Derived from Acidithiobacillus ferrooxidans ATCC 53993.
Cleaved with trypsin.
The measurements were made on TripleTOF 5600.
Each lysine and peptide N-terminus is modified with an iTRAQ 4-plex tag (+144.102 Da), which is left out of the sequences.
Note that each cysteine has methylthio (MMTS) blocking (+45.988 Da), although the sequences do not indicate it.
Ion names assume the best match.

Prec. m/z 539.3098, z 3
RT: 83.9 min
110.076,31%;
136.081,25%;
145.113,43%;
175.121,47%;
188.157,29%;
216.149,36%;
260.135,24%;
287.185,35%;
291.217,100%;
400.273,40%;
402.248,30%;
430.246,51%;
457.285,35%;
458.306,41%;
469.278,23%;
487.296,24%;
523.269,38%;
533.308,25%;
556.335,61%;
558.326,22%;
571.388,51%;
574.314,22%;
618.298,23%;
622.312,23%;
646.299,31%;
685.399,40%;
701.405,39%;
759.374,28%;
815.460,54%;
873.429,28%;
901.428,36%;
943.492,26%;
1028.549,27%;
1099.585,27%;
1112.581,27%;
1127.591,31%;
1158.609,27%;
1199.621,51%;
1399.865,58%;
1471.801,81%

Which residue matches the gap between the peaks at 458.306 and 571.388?
It works out to 113.082, which fits leucine or isoleucine (L/I) (residue mass 113.084).

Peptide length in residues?
Residues: 14.

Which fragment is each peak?
175.121 -> y1+ | 458.306 -> y4+ | 571.388 -> y5+ | 815.460 -> y7+ | 216.149 -> b1+ | 287.185 -> b2+ | 400.273 -> b3+ | 487.296 -> b4+ | 523.269 -> b9++ | 1158.609 -> b10+ | 1199.621 -> y11-NH3+ | 533.308 -> precursor-H2O+++

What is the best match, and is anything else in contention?
AALSSARDELLAVR 99%

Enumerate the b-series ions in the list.
b1, b2, b3, b4, b9 and b10.